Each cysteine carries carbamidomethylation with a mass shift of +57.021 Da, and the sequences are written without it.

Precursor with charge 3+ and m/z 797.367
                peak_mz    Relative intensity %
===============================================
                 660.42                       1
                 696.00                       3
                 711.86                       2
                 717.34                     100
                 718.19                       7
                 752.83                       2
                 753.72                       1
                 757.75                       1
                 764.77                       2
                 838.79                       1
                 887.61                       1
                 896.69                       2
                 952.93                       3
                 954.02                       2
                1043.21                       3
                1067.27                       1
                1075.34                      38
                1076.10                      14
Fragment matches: y14^2 (752.83); y18^2 (952.93); y20^2 (1075.34); y20^3 (717.34)
Best match: LQPM[Oxidation]IS[Formyl]GDGQGTTDGEVDKNQR [0.35]
Precursor neutral mass: 2389.079 Da

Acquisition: Origin (species): Arabidopsis thaliana. The enzyme used for digestion was trypsin. Instrument for these spectra: LTQ Orbitrap Velos. MS2 resolution: low (0.5 m/z tolerance).